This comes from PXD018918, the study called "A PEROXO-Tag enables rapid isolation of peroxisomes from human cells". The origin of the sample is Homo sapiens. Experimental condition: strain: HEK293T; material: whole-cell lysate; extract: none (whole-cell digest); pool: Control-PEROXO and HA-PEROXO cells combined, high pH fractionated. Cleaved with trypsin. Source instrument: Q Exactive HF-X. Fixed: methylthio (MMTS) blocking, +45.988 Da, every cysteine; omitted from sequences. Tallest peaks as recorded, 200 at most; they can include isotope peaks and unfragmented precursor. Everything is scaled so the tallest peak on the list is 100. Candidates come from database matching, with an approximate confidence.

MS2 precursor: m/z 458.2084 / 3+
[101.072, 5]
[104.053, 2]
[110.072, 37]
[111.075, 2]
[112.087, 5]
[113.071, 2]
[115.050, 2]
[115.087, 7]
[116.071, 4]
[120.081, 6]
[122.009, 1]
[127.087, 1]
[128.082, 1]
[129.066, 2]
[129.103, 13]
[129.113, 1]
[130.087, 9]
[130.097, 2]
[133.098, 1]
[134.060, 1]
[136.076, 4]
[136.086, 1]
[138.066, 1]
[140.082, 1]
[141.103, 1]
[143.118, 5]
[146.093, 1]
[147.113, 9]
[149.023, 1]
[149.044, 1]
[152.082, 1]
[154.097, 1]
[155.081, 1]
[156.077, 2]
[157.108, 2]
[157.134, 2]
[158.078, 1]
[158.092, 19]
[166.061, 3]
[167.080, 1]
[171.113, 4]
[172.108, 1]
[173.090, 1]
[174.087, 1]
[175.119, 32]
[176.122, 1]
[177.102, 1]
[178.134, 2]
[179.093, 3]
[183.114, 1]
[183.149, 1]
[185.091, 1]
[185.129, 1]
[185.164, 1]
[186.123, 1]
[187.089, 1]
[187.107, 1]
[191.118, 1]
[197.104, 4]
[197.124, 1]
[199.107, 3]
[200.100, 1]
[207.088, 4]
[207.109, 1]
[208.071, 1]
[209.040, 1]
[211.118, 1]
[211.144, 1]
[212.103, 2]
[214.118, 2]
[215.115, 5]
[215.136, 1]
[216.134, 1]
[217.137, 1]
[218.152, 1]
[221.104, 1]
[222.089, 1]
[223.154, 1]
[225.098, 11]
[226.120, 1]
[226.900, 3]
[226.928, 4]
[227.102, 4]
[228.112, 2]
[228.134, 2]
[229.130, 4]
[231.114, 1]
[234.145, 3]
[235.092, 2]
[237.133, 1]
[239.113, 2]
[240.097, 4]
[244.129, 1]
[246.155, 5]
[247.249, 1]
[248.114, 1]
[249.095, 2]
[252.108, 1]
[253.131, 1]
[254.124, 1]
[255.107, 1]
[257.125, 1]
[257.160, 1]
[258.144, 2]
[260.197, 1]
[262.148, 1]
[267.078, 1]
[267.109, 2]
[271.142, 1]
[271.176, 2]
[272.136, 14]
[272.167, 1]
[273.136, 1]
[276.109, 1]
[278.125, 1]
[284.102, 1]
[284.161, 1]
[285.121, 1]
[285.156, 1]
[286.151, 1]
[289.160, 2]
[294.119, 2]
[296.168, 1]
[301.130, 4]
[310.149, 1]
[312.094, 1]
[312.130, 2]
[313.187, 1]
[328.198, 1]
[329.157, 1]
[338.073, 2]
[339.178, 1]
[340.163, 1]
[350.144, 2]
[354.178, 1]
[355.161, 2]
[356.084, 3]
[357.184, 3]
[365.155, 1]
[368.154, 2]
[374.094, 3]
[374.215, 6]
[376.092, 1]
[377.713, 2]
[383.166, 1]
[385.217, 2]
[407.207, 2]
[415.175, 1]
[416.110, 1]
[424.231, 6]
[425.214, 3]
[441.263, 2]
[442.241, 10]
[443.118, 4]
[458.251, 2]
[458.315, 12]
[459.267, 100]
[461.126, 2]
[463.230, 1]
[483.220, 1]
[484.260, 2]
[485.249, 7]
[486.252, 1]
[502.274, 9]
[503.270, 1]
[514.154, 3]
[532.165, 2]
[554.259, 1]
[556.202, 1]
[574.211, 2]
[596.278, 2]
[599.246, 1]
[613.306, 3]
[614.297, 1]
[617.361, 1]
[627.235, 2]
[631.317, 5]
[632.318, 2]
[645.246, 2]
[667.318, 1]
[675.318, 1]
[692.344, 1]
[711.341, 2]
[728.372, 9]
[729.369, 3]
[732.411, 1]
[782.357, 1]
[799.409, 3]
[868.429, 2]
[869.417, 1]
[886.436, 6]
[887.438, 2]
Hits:
1) ICSHSAPEQQAR - 0.99
Modifications: only the fixed ones
Chemical formula: C54H89N19O19S2
Error: +0.7 ppm
Intensity explained: 33%
Cleavages seen: 8 of 11
Protein match: Surfeit locus protein 6 (SURF6, O75683)
Protein positions: 18-29
Neutral mass: 1371.603 Da
Order not shown by the fragments: I1-H4
Identified fragments: 101.072 -> imm(Q); 110.072 -> imm(H); 111.075 -> imm(H) M+1; 112.087 -> imm(R-NH3); 129.113 -> imm(R); 157.108 -> y(1)-H2O; 158.092 -> y(1)-NH3; 175.119 -> y(1); 176.122 -> y(1) M+1; 229.130 -> y(2)-NH3; 235.092 -> a(2); 246.155 -> y(2); 294.119 -> int. SHS-H2O; 312.130 -> int. SHS; 355.161 -> int. PEQ; 356.084 -> int. CSH-H2O; 357.184 -> y(3)-NH3; 374.094 -> int. CSH; 374.215 -> y(3); 383.166 -> int. SHSA; 461.126 -> int. CSHS; 483.220 -> int. PEQQ; 484.260 -> y(4)-H2O; 485.249 -> y(4)-NH3; 486.252 -> y(4)-NH3 M+1; 502.274 -> y(4); 554.259 -> int. PEQQA; 556.202 -> b(5)-H2O; 574.211 -> b(5); 613.306 -> y(5)-H2O; 614.297 -> y(5)-NH3; 627.235 -> b(6)-H2O; 631.317 -> y(5); 632.318 -> y(5) M+1; 645.246 -> b(6); 711.341 -> y(6)-NH3; 728.372 -> y(6); 729.369 -> y(6) M+1; 799.409 -> y(7); 868.429 -> y(8)-H2O; 869.417 -> y(8)-NH3; 886.436 -> y(8); 887.438 -> y(8) M+1